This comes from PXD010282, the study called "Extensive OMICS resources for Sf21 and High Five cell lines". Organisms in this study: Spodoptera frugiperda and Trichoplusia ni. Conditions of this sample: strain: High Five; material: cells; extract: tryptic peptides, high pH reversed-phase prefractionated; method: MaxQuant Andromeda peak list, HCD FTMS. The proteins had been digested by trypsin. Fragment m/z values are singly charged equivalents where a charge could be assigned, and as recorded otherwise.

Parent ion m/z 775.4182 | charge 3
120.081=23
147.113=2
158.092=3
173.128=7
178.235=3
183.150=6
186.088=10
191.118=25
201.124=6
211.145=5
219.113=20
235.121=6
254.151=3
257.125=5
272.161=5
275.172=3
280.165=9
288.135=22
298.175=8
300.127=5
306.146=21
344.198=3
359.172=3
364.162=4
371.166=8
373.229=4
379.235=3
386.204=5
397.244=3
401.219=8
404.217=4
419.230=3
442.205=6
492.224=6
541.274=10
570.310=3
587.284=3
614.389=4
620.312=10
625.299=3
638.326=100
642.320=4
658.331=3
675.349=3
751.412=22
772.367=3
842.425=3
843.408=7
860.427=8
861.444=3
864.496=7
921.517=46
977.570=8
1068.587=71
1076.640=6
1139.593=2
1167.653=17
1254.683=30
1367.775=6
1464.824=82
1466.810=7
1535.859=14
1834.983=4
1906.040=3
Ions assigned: 147.11 is y1 +K, 275.17 is y2 +Q, 404.22 is y3 +E, 541.27 is y4 +H, 638.33 is y5 +P, 751.41 is y6 +L, 864.50 is y7 +L, 921.52 is y8 +G, 1068.59 is y9 +F, 1167.65 is y10 +V, 1254.68 is y11 +S, 1367.78 is y12 +L, 1464.82 is y13 +P, 1535.86 is y14 +A, 1834.98 is y17 +NAN, 219.11 is b2 +AF, 306.15 is b3 +S, 419.23 is b4 +L, 675.35 is b7 +ANA, 860.43 is b9 +NA, 386.20 is y3-H2O, 620.31 is y5-H2O, 288.14 is b3-H2O, 401.22 is b4-H2O, 587.28 is b6-NH3, 772.37 is b8-NH3, 842.43 is b9-H2O, 843.41 is b9-NH3, 1139.59 is b12-H2O, 191.12 is a2, 158.09 is int(AN-CO), 173.13 is int(SL-CO), 183.15 is int(PL-CO), 186.09 is int(AN), 201.12 is int(SL), 211.15 is int(PL), 235.12 is int(PH), 254.15 is int(SLA-H2O), 257.13 is int(ANA), 272.16 is int(SLA), 280.17 is int(PLS-H2O), 298.18 is int(PLS), 364.16 is int(PHE), 371.17 is int(ANAN), 397.24 is int(PLSV), 492.22 is int(PHEQ), 120.08 is F immonium
Peptide: AFSLANANAPLSVFGLLPHEQK (confidence 99%)
Theoretical neutral mass: 2323.2325 Da
Error: +0.1 ppm
Intensity explained: 90%
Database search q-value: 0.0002
Protein: Pre-rRNA-processing protein TSR1 homolog (LOC113502382, A0A7E5WGA3)
Position in protein: 560-581
Neutral mass: 2323.233 Da